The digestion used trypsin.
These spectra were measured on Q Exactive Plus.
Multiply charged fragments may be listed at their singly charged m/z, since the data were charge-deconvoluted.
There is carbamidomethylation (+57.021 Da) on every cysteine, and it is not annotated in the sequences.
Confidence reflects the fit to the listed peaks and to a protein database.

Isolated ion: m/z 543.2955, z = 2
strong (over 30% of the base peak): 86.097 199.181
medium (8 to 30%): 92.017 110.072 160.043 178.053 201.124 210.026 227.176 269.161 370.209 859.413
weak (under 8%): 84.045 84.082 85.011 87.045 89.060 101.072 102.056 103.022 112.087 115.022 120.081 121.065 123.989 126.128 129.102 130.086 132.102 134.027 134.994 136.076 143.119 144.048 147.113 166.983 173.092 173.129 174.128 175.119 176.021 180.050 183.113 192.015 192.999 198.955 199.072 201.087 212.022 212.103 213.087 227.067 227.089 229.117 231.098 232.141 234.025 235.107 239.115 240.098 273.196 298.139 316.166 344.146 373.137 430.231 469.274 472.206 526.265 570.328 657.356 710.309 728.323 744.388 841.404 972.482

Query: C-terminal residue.
That is leucine or isoleucine (L/I).

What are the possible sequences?
LLDSSTVTHL, near certain

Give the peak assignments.
immonium L/I = 86.097 | immonium H = 110.072 | y1 = 132.102 | internal-TV-CO = 173.129 | internal-TV-H2O = 183.113 | a2 = 199.181 | internal-TV = 201.124 | b2 = 227.176 | internal-LD = 229.117 | internal-TH = 239.115 | y2 = 269.161 | y3 = 370.209 | y4 = 469.274 | y5 = 570.328 | y6 = 657.356 | y7 = 744.388 | y8-H2O = 841.404 | y8 = 859.413

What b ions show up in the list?
b2.